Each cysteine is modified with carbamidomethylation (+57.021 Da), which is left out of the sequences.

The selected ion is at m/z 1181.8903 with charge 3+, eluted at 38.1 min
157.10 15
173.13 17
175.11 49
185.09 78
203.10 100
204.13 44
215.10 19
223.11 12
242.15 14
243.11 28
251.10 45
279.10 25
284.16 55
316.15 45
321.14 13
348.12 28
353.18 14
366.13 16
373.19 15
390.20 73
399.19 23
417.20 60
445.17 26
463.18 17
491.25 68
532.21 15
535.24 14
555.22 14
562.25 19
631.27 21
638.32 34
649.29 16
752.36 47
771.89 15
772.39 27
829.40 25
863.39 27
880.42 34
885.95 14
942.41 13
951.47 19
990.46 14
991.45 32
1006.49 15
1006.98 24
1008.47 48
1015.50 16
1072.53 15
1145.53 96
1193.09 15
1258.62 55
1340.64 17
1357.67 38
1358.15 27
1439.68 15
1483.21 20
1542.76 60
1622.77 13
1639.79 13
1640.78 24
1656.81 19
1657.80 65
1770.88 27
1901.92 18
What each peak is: {"y2 +GK": 204.13, "y4 +GE": 390.20, "y5 +T": 491.25, "y6 +F": 638.32, "y7 +N": 752.36, "y8 +Q": 880.42, "y9 +Q": 1008.47, "y10 +H": 1145.53, "y11 +L": 1258.62, "y14 +GQV": 1542.76, "y14²⁺": 771.89, "y15 +N[Deamidated]": 1657.80, "y15²⁺": 829.40, "y16 +L": 1770.88, "y16²⁺": 885.95, "y17 +M": 1901.92, "y17²⁺": 951.47, "y18²⁺ +Q": 1015.50, "y21²⁺ +NQI": 1193.09, "b2 +TT": 203.10, "b4 +VD": 417.20, "y3-NH3": 316.15, "y8-NH3": 863.39, "y9-H2O": 990.46, "y9-NH3": 991.45, "y15-H2O": 1639.79, "y15-NH3": 1640.78, "y18-H2O²⁺": 1006.49, "y18-NH3²⁺": 1006.98, "b2-H2O": 185.09, "b3-H2O": 284.16, "b4-H2O": 399.19, "b5-H2O": 562.25, "b6-H2O": 649.29, "a2": 175.11, "int(VD)": 215.10, "int(YS-CO)": 223.11, "int(QI)": 242.15, "int(NQ)": 243.11, "int(YS)": 251.10, "int(DY)": 279.10, "int(DYS-H2O)": 348.12, "int(DYS)": 366.13, "int(IQM)": 373.19, "y14²⁺ M+1": 772.39}
Assignment: TTVDYSYGNSANQIQMLN[Deamidated]GQVLHQQNFTGEGK
Match confidence: 99%
Theoretical neutral mass: 3542.6372 Da
Precursor error: +3.3 ppm
Bonds covered: 17 of 31
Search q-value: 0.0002
Protein: Peptidase S8 and S53, subtilisin, kexin, sedolisin (Fjoh_2389, A5FHB0)
Residues: 140-171
Organism: Flavobacterium johnsoniae
Order not shown by the fragments: V3-D4, Y5-A11, N12-I14, G19-V21, G29-E30, G31-K32

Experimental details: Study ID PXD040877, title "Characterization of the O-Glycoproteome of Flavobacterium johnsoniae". Material from Flavobacterium johnsoniae UW101 was analysed. Recorded for this sample: strain: UW101; extract: SDS-PAGE gel bands, trypsin digest. Proteolytic enzyme: trypsin. Data were collected on Orbitrap Fusion Lumos.